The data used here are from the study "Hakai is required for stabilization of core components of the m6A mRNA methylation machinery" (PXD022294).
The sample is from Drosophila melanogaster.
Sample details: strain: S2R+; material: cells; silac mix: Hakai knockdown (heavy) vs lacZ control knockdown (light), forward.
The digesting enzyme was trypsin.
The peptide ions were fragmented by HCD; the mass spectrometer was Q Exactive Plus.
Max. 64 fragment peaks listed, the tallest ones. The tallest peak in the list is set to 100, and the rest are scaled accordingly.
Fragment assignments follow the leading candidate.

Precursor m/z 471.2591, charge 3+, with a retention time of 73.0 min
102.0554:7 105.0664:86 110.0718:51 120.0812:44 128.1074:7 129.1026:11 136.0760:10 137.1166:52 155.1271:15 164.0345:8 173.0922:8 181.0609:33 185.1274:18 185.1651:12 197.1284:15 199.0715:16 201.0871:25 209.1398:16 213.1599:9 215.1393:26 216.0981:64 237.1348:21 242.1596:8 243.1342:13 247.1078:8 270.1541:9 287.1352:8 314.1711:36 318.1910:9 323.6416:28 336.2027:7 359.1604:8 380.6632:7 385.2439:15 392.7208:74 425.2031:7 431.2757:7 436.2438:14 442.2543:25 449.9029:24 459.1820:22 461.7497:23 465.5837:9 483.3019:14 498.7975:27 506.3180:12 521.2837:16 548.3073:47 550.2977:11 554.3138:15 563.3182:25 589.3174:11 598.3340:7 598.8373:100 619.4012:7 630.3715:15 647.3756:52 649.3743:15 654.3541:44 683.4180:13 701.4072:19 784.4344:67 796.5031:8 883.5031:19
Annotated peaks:
ion	m/z
y1	185.1274
y3	385.2439
y4	548.3073
y5	647.3756
y6	784.4344
y6^2	392.7208
y7	883.5031
y7^2	442.2543
y8^2	498.7975
y9^2	563.3182
y10^2	598.8373
b2	216.0981
b3	287.1352
y9-H2O^2	554.3138
y11-NH3^2	654.3541
b2-NH3	199.0715
precursor-NH3^3	465.5837
int(AE-CO)	173.0922
int(LV-CO)	185.1651
int(AE)	201.0871
int(VH-CO)	209.1398
int(LV)	213.1599
int(EL-CO)	215.1393
int(VH)	237.1348
int(EL)	243.1342
int(AEL)	314.1711
int(VHV)	336.2027
imm E	102.0554
imm H	110.0718
imm Y	136.0760
Proposed peptide: SQAELVHVYSLR(+10) [99%]
Modified residues: a heavy SILAC label on R12
Source protein: RE66761p (Tom70, Q8MT29)
Location: 544-555
Order not shown by the fragments: S1-Q2, S10-L11